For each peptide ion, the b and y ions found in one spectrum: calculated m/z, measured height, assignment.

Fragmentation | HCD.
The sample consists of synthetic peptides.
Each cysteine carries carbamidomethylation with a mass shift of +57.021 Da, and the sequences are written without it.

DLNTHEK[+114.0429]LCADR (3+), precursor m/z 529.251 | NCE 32
175.119	20	y1
229.118	19	b2
261.110	5	y4++
290.146	3	y2
317.652	2	y5++
343.161	2	b3
361.183	19	y3
438.721	2	y6++
476.728	3	b7++
521.214	55	y4
571.772	46	y8++
613.285	4	b9++
622.296	41	y9++
634.298	35	y5
679.318	100	y10++
710.310	7	b6
735.860	3	y11++
876.436	15	y6
952.448	2	b7
1005.478	28	y7
1142.537	5	y8

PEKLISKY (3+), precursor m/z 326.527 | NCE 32
182.081	58	y1
199.108	100	y3++
227.103	97	b2
234.644	7	b4++
255.650	4	y4++
310.176	82	y2
334.703	3	b6++
355.198	58	b3
376.239	6	y6++
397.208	100	y3
398.750	4	b7++
468.282	57	b4
510.292	28	y4
623.376	12	y5

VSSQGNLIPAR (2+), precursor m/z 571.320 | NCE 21
175.119	2	y1
187.108	8	b2
246.156	2	y2
343.209	100	y3
402.198	6	b4
434.754	5	y8++
456.293	24	y4
459.220	3	b5
478.270	24	y9++
521.786	8	y10++
569.377	9	y5
573.263	2	b6
683.420	7	y6
686.347	9	b7
740.441	28	y7
799.431	25	b8
868.500	5	y8
955.532	12	y9
1042.564	5	y10

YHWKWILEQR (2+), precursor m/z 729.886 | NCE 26
175.119	6	y1
301.130	100	b2
303.178	10	y2
487.209	42	b3
545.304	10	y4
579.825	24	y8++
615.304	22	b4
648.354	46	y9++
658.388	24	y5
801.383	8	b5
844.468	60	y6
914.467	8	b6
972.562	38	y7
1158.642	100	y8

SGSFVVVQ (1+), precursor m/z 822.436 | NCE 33
145.061	3	b2
147.076	38	y1
232.093	22	b3
246.145	25	y2
345.213	5	y3
379.161	51	b4
478.230	100	b5
577.298	41	b6
676.366	6	b7

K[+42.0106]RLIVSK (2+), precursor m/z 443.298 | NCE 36
147.113	41	y1
234.145	51	y2
277.195	2	b4++
327.214	17	b2
333.213	7	y3
440.298	42	b3
553.382	100	b4
559.381	1	y5
652.450	48	b5
739.482	15	b6

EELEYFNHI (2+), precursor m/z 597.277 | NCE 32
132.102	13	y1
259.092	74	b2
269.161	85	y2
372.177	13	b3
383.204	44	y3
530.272	58	y4
693.336	100	y5
822.378	58	y6
935.462	34	y7

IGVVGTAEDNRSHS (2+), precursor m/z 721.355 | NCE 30
171.113	14	b2
243.109	6	y2
270.181	69	b3
330.141	4	y3
369.250	9	b4
426.271	3	b5
486.242	3	y4
508.723	7	y9++
537.234	24	y10++
586.768	60	y11++
600.285	20	y5
636.302	14	y12++
664.813	23	y13++
668.834	15	b13++
715.312	15	y6
842.425	2	b9
844.354	24	y7
915.391	33	y8
1016.439	27	y9
1073.461	100	y10
1112.569	3	b11
1172.529	26	y11
1199.601	6	b12
1328.619	3	y13

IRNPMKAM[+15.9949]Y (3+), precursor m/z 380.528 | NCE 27
182.081	23	y1
192.621	1	b3++
241.148	4	b4++
270.192	12	b2
329.117	7	y2
370.715	1	b6++
378.675	23	y6++
384.235	100	b3
400.154	5	y3
406.234	23	b7++
479.752	12	b8++
481.288	2	b4
513.747	17	y8++
528.249	40	y4
612.329	14	b5
659.289	11	y5
740.424	4	b6
756.342	3	y6
811.461	1	b7

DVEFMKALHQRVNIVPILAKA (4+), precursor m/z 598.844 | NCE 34
215.103	97	b2
218.150	100	y2
289.187	48	y3
306.708	68	y6++
344.145	28	b3
356.242	2	y7++
402.271	36	y4
452.568	2	b11+++
485.591	2	b12+++
486.968	2	y13+++
491.214	8	b4
515.355	8	y5
523.605	35	b13+++
536.268	2	b9++
561.300	26	b14+++
591.040	7	y16+++
594.322	14	b15+++
597.390	1	y11++
612.408	81	y6
622.254	2	b5
626.673	4	b16+++
634.721	8	y17+++
661.419	5	y12++
664.368	1	b17+++
678.348	10	b11++
683.743	19	y18+++
726.758	40	y19+++
727.882	4	b12++
729.949	8	y13++
768.440	2	b20+++
784.904	61	b13++
786.491	3	y14++
821.386	3	b7
822.009	8	y15++
841.446	52	b14++
886.057	5	y16++
890.980	27	b15++
934.470	2	b8
939.506	3	b16++
951.577	3	y17++
996.048	13	b17++
1052.590	2	b18++

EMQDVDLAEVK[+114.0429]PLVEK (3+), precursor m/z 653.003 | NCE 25
147.113	8	y1
261.090	10	b2
276.155	15	y2
293.184	3	y5++
375.224	8	y3
389.149	2	b3
414.253	22	y6++
463.787	24	y7++
528.308	7	y8++
563.827	30	y9++
585.361	100	y5
603.244	2	b5
620.369	22	y10++
677.882	68	y11++
718.271	5	b6
727.417	29	y12++
784.930	81	y13++
827.499	47	y6
848.959	45	y14++
902.392	3	b8
914.480	3	y15++
926.567	32	y7
1031.435	3	b9
1055.609	33	y8
1126.647	24	y9
1239.731	4	y10
1354.758	4	y11

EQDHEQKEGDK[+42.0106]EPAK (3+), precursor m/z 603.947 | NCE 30
147.113	55	y1
218.150	14	y2
258.108	11	b2
315.203	100	y3
444.245	5	y4
510.194	14	b4
512.720	17	b8++
522.272	23	y9++
598.744	17	b10++
614.351	51	y5
639.237	16	b5
650.823	15	y11++
719.352	34	y12++
729.378	19	y6
748.318	29	b12++
767.295	24	b6
776.866	61	y13++
786.399	97	y7
796.845	4	b13++
832.363	24	b14++
840.895	6	y14++
895.390	6	b7
915.442	47	y8